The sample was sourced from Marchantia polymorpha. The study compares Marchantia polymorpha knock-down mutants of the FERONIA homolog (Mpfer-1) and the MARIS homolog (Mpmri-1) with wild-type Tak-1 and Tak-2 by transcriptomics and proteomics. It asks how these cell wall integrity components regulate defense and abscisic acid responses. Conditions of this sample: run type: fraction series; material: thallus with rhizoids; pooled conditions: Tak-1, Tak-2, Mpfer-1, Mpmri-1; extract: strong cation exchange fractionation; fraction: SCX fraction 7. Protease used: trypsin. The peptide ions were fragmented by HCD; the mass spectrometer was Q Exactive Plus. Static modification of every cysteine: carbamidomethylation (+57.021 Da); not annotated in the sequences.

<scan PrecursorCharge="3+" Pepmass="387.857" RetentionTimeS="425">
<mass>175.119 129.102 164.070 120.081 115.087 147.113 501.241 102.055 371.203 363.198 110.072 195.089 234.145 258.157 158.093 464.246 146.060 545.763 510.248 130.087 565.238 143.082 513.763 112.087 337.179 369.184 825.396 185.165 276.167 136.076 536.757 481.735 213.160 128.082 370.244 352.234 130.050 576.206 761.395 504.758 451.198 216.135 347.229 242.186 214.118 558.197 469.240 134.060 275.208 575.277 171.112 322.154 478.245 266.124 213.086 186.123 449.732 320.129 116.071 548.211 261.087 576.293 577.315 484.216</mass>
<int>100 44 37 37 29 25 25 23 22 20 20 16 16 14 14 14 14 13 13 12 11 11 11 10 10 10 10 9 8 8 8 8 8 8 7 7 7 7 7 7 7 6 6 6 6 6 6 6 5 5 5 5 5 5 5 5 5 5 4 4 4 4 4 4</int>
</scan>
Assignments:
m/z 147.11: y1 +K
m/z 234.15: y2 +S
m/z 347.23: y3 +I
m/z 577.32: y5 +TE
m/z 825.40: y7 +TM[Oxidation]
m/z 481.74: y8^2 +H
m/z 510.25: y9^2 +G
m/z 545.76: y10^2 +A
m/z 143.08: b2 +AA
m/z 129.10: y1-H2O
m/z 130.09: y1-NH3
m/z 216.14: y2-H2O
m/z 449.73: y8-CH4SO^2
m/z 478.25: y9-CH4SO^2
m/z 501.24: y9-H2O^2
m/z 513.76: y10-CH4SO^2
m/z 536.76: y10-H2O^2
m/z 115.09: a2
m/z 266.12: internal AGH
m/z 102.06: imm(E)
m/z 110.07: imm(H)
Putative peptide: AAGHTM[Oxidation]TEISK, probability 99%
Modifications: oxidation on M6 | Calculated mass: 1160.5496 Da | Matched intensity: 37% | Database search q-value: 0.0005 | Protein match: NAD(P)H-hydrate epimerase (Mp_1g29150, A0AAF6AVG2) | Measured neutral mass: 1160.549 Da